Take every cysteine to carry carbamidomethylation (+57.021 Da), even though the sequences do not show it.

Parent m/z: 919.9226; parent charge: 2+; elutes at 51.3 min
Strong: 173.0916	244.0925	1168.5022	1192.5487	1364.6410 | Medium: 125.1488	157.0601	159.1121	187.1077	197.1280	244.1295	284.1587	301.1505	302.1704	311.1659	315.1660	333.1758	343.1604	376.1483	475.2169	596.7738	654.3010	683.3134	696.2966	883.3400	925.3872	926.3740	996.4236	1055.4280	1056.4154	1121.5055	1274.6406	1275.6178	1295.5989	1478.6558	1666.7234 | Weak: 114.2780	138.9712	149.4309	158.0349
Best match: SSSVNPVLEETHEGEAPG
Probability: 90%
Mods: none
Theoretical neutral mass: 1837.8330 Da
Precursor error: -1.3 ppm
Matched intensity: 69%
Source protein: Thiamine transporter 2 (SLC19A3, Q9BZV2)
Protein positions: 210-227
Stretches of unproven order: S1-V4, P6-V7, E10-T11, H12-E15, P17-G18
Interpreted peaks: 157.0601 = b2-H2O, 159.1121 = int SV-CO, 173.0916 = y2, 187.1077 = int SV, 197.1280 = int PV, 244.0925 = b3-H2O, 244.1295 = y3, 301.1505 = int SVN, 343.1604 = b4-H2O, 475.2169 = b5, 654.3010 = b7-NH3, 696.2966 = y7, 926.3740 = y9, 1055.4280 = y10, 1168.5022 = y11, 1364.6410 = y13, 1478.6558 = y14, 1666.7234 = b16

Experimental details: The sample was sourced from Homo sapiens. Conditions of this sample: method: Q Exactive, LC-MS/MS. Ions fragmented via HCD.